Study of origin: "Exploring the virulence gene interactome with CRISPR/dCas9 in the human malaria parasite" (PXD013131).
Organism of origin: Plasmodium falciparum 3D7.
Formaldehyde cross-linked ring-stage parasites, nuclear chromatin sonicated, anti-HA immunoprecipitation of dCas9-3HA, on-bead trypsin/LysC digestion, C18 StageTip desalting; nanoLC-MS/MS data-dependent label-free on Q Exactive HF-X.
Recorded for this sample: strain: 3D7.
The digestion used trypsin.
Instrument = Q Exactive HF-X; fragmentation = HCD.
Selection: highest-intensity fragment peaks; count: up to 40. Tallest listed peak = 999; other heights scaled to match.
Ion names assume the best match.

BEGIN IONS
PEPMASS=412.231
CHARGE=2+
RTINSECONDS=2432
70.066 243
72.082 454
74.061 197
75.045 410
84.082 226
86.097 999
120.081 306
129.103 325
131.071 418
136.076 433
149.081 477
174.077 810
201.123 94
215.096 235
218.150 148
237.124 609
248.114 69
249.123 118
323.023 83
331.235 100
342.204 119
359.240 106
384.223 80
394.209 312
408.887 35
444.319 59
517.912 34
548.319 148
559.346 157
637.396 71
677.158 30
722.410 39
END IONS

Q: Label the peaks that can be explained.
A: 218.150: y2, 331.235: y3, 444.319: y4, 559.346: y5, 722.410: y6, 129.103: y1-18, 201.123: y2-17, 74.061: a1, 237.124: a2, 342.204: int(DIL), 84.082: imm(K-17), 86.097: imm(L/I), 136.076: imm(Y)

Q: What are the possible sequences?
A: TYDILAK
Match probability: 99%

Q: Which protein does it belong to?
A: Armadillo repeat protein (PF3D7_1456700, Q8IKR2), residues 666 to 672.

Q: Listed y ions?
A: y2, y3, y4, y5 and y6.